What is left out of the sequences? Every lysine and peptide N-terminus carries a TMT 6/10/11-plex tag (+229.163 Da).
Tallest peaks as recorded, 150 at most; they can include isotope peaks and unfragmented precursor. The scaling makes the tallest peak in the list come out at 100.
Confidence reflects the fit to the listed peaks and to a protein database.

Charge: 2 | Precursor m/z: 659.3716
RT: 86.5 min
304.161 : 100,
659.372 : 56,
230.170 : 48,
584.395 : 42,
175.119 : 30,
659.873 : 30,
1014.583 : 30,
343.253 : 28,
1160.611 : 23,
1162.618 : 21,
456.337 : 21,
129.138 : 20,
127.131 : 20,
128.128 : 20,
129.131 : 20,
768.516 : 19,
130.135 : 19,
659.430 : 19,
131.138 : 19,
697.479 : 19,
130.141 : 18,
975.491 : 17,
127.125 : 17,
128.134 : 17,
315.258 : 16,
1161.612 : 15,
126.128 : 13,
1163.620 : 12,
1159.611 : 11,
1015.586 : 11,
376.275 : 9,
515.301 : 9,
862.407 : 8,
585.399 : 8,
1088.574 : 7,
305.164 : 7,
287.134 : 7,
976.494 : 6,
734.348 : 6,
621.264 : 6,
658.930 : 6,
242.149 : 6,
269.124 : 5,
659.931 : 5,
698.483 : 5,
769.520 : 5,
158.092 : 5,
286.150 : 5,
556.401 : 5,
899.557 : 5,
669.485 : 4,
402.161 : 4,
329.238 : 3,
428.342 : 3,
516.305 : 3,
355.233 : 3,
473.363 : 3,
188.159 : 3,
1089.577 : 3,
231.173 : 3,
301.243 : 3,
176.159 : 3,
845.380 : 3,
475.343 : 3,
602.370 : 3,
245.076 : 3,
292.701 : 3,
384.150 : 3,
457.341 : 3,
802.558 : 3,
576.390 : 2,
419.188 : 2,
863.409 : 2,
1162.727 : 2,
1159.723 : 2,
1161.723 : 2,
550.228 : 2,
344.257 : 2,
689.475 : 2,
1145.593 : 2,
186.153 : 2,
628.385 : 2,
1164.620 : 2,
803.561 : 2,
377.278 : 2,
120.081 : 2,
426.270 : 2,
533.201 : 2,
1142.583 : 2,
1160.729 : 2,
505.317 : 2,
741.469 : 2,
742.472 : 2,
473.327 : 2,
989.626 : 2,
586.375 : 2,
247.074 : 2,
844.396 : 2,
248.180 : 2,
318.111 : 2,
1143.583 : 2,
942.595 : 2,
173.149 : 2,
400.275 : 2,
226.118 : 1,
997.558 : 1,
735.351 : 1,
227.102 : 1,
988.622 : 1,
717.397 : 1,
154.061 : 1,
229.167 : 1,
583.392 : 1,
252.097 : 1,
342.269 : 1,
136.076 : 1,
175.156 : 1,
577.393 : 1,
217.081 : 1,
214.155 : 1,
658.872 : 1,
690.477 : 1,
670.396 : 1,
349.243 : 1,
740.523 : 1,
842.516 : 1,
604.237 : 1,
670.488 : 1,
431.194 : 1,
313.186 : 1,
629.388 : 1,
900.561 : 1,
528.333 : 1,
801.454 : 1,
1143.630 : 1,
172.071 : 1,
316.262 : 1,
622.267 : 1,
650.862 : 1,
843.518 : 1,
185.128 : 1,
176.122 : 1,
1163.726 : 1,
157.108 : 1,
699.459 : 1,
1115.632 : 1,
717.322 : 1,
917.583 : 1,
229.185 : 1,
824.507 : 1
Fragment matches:
126.128 reporter
127.125 reporter
127.131 reporter
128.128 reporter
128.134 reporter
129.131 reporter
129.138 reporter
130.135 reporter
130.141 reporter
131.138 reporter
157.108 y(1)-H2O
158.092 y(1)-NH3
175.119 y(1)
176.122 y(1) M+1
185.128 IA internal
214.155 LQ-CO internal
217.081 DE-CO internal
230.170 tag ion
231.173 tag ion M+1
242.149 LQ internal
245.076 DE internal
247.074 MD internal
286.150 y(2)-H2O
287.134 y(2)-NH3
304.161 y(2)
305.164 y(2) M+1
313.186 QIA internal
315.258 a(1)
316.262 a(1) M+1
318.111 AMD internal
343.253 b(1)
344.257 b(1) M+1
355.233 LQI internal
402.161 y(3)-NH3
419.188 y(3)
426.270 LQIA internal
428.342 a(2)
431.194 IAMD internal
456.337 b(2)
457.341 b(2) M+1
533.201 y(4)-NH3
550.228 y(4)
556.401 a(3)
584.395 b(3)
585.399 b(3) M+1
604.237 y(5)-NH3
621.264 y(5)
622.267 y(5) M+1
650.862 prec-NH3^2+
659.372 prec^2+
659.873 prec^2+ M+1
669.485 a(4)
670.488 a(4) M+1
697.479 b(4)
698.483 b(4) M+1
717.322 y(6)-NH3
734.348 y(6)
735.351 y(6) M+1
740.523 a(5)
768.516 b(5)
769.520 b(5) M+1
844.396 y(7)-H2O
845.380 y(7)-NH3
862.407 y(7)
863.409 y(7) M+1
899.557 b(6)
900.561 b(6) M+1
975.491 y(8)
976.494 y(8) M+1
997.558 b(7)-NH3
1014.583 b(7)
1015.586 b(7) M+1
1115.632 a(8)
1143.630 b(8)
Top hit: LLQIAMDER
Confidence: confident
Calculated monoisotopic mass: 1316.7325 Da | Error: -2.9 ppm | Matched intensity: 76% | Bond coverage: 8 of 8 | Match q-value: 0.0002 | Organism: Drosophila melanogaster | Measured neutral mass: 1316.729 Da | Residues the ladder does not order: none
Probable co-eluting peptide: VADILTVK, 2+, precursor 658.93. Ions: y(1) 376.275, b(2) 400.275, y(2) 475.343, b(3) 515.301, y(3) 576.390, b(4) 628.385, y(4) 689.475, b(5) 741.469, y(5) 802.558, b(6) 842.516, y(6) 917.583, y(7) 988.622

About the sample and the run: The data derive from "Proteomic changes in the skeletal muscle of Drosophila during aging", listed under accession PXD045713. Origin (species): Drosophila melanogaster. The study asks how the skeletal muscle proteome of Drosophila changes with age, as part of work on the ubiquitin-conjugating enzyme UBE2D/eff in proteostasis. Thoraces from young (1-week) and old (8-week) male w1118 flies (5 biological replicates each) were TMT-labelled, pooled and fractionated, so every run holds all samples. The sample: run type: fraction series; strain: w1118; material: thorax (skeletal muscle), male; mixed conditions: age 1 week and 8 weeks; fraction: 2. Proteolysis: trypsin. Precursors were fragmented using HCD; instrument: Orbitrap Fusion.